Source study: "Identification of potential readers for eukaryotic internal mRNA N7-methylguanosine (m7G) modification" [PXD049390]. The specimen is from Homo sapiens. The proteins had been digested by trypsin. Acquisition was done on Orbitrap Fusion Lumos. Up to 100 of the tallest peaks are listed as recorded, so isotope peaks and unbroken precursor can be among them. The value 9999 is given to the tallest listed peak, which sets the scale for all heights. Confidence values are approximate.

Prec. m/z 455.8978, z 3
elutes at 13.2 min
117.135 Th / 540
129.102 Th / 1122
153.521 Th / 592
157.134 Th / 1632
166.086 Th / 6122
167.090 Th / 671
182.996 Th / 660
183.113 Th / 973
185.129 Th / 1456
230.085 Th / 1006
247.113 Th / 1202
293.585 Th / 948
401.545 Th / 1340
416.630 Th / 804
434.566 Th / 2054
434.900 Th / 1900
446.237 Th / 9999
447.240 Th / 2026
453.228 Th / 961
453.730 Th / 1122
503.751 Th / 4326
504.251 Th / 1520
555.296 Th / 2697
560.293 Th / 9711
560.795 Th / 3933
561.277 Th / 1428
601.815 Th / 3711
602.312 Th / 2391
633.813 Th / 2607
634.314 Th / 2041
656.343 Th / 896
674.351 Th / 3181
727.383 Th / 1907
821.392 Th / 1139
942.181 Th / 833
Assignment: VM[Oxidation]ITTSRDPSSR [90%]
Mods: oxidation on M2 | Elemental formula: C54H96N18O21S | Monoisotopic mass: 1364.6718 Da | Bond coverage: 5 of 11 | Protein: U3 small nucleolar ribonucleoprotein protein IMP4 (IMP4, Q96G21) | Residues: 85-96 | Organism: Homo sapiens | Observed mass: 1364.672 Da
Fragment matches: 183.113: b2-CH4SO, 247.113: b2, 434.566: precursor-CH4SO^3, 434.900: precursor-CH4SO^3 isotope, 446.237: y4, 447.240: y4 isotope, 453.228: y8^2, 503.751: y9^2, 504.251: y9^2 isotope, 560.293: y10^2, 560.795: y10^2 isotope, 601.815: y11-CH4SO^2, 602.312: y11-CH4SO^2 isotope, 633.813: y11^2, 634.314: y11^2 isotope